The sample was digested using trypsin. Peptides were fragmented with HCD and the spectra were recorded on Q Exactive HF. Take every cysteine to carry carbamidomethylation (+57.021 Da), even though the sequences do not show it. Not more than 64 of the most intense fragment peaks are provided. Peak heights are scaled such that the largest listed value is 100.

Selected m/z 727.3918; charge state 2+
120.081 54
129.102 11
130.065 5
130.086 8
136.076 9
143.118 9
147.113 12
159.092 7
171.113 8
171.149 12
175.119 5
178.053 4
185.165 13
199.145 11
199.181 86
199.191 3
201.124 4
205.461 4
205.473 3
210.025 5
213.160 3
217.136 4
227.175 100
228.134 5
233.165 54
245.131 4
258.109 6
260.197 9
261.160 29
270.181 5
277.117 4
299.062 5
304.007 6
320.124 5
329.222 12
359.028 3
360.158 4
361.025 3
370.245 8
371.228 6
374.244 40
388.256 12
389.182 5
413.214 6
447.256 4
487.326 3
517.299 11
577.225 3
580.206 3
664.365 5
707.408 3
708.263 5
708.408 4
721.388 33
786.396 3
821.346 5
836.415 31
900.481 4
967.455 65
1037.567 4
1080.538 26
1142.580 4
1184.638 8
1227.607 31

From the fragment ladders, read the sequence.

A precursor at m/z 727.3918 with charge 2+ means a neutral mass of 1452.769 Da.

Reading the y ions from the C-terminus, with water plus a proton (19.018) as the start:
y1 147.113: +128.095 = K
y2 260.197: +113.084 = L/I
y3 388.256: +128.059 = Q
y4 517.299: +129.043 = E
y5 664.365: +147.066 = F
y6 721.388: +57.023 = G
y7 836.415: +115.027 = D
y8 967.455: +131.040 = M
y9 1080.538: +113.083 = L/I
y10 1227.607: +147.069 = F
Interval from the last y ion to the full peptide (MH+): 226.17 = possibly L/I + L/I

The b-ion series, read from the N-terminus, with a start of 1.007 (one proton):
b2 227.175: +226.168 = possibly L/I + L/I
b3 374.244: +147.069 = F
b4 487.326: +113.082 = L/I

Putting the steps together: [gap 226.168]FLMDGFEQLK. This is not a full sequence. Leu and Ile weigh the same, so both are written L.

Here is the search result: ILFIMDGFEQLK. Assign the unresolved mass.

The gap of 226.168 is IL, calculated 226.168.
Its calculated mass is 1452.769 Da, and the precursor gives 1452.769.

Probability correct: 0.99
Assigned peaks: F immonium (120.081); y1-H2O (129.102); y1-NH3 (130.086); y1 (147.113); a2 (199.181); internal-IM-CO (217.136); b2 (227.175); internal-LF-CO (233.165); internal-IM (245.131); internal-EQ (258.109); y2 (260.197); internal-LF (261.160); internal-FE (277.117); internal-DGF (320.124); internal-IMD (360.158); y3-H2O (370.245); y3-NH3 (371.228); b3 (374.244); y3 (388.256); b4 (487.326); y4 (517.299); y5 (664.365); y6 (721.388); y7 (836.415); y8 (967.455); y9 (1080.538); y10 (1227.607)